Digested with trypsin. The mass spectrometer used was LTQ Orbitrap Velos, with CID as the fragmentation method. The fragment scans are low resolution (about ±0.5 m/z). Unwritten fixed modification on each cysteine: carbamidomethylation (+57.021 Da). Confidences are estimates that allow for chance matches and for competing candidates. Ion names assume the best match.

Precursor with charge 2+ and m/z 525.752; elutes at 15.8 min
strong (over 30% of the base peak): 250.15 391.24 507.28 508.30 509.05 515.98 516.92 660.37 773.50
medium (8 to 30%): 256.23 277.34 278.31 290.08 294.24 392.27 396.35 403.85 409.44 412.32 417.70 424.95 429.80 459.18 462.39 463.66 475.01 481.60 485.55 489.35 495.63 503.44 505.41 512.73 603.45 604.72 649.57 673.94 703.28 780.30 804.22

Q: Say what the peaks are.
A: 290.08 is y2 +DR | 660.37 is y6 | 773.50 is y7 +I | 391.24 is b3 +NYI | 462.39 is b4 +A | 250.15 is a2 | 516.92 is precursor-18^2+ | 392.27 is b3 M+1

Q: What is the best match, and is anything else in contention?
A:
#1 NYIANNADR, confident

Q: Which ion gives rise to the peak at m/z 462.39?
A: Identity of m/z 462.39: b4 - the first 4 residues (NYIA), charge 1+.

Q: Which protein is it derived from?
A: 1,3-beta-glucanosyltransferase (BN1723_011600, A0A0G4L8Z7), residues 424 to 432 (not unique: other genes encoding it, 2).

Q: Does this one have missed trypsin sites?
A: No missed cleavages.